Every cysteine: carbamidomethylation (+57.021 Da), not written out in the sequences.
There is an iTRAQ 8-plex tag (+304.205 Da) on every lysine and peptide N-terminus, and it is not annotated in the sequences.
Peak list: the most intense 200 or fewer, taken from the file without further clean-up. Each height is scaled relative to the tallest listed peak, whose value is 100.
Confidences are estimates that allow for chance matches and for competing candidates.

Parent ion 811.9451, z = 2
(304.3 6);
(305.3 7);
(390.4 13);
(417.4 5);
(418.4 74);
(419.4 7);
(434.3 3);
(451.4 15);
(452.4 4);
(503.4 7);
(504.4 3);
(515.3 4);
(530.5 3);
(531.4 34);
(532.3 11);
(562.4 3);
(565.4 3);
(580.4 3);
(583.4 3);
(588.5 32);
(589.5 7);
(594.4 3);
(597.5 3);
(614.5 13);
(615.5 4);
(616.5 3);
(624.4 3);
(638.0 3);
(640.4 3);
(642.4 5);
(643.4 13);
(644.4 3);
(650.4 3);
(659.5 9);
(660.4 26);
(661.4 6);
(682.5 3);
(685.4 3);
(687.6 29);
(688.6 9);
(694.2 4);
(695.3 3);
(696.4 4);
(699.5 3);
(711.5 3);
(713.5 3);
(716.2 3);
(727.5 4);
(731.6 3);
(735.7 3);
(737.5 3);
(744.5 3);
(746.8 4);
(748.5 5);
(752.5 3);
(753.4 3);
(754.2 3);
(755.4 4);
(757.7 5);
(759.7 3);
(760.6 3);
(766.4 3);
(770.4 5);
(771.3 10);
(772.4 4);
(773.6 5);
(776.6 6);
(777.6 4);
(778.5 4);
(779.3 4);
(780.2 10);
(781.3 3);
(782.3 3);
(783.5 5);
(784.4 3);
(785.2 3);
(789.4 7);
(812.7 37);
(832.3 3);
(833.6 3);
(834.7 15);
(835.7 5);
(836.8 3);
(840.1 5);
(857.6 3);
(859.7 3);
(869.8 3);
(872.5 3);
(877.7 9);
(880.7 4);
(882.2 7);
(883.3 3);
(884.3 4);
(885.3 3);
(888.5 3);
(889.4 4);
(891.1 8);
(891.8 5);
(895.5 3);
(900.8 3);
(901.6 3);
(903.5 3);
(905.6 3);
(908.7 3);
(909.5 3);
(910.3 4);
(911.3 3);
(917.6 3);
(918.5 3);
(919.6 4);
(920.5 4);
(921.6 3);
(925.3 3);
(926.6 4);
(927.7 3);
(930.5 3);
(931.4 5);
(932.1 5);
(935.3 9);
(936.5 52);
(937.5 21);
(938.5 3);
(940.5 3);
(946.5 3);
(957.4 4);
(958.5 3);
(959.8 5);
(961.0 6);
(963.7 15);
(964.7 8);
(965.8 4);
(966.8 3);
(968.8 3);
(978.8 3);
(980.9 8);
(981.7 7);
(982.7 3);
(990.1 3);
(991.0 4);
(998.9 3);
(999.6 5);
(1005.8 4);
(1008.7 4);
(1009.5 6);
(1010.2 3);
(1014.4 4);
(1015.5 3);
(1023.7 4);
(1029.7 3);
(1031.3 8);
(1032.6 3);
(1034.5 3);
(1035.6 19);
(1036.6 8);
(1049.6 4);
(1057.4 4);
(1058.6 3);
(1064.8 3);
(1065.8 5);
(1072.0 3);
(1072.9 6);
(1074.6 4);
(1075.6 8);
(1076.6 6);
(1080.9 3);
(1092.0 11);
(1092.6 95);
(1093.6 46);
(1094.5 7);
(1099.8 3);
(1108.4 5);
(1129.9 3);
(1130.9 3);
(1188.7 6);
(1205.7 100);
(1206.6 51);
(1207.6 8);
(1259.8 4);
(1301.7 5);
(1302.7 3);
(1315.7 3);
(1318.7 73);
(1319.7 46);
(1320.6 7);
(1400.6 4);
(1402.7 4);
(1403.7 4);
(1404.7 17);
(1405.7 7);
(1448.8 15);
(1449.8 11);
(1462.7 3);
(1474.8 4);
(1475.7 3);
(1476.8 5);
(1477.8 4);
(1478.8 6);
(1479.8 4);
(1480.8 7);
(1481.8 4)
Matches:
1. LLGVFEQNQDR - near certain
Modifications: only the fixed ones
Calculated monoisotopic mass: 1621.8731 Da
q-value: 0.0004
Observed mass: 1621.876 Da
Order not fixed by the main ion series: N8-D10
What each peak is: a1+ = 390.4 | b1+ or y3+ = 418.4 | b2+ = 531.4 | y4+ = 532.3 | b3+ = 588.5 | b3+ 13C = 589.5 | y5-NH3+ = 643.4 | y5-NH3+ 13C = 644.4 | a4+ = 659.5 | y5+ = 660.4 | y5+ 13C = 661.4 | b4+ = 687.6 | b4+ 13C = 688.6 | y6+ = 789.4 | b5+ = 834.7 | b5+ 13C = 835.7 | y7-H2O+ = 918.5 | y7+ = 936.5 | y7+ 13C = 937.5 | b6+ = 963.7 | b6+ 13C = 964.7 | y8+ = 1035.6 | y8+ 13C = 1036.6 | y9+ = 1092.6 | y9+ 13C = 1093.6 | y10+ = 1205.7 | y10+ 13C = 1206.6 | b10+ = 1448.8 | b10+ 13C = 1449.8

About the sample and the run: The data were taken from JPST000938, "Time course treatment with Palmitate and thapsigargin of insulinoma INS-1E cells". Organism: Rattus rattus. Sample conditions: material: INS-1E insulinoma cells; strain: INS-1E. Peptides were produced with trypsin as the protease. Instrument: LTQ Orbitrap Velos; fragmentation: CID. The fragment scans are low resolution (about ±0.5 m/z).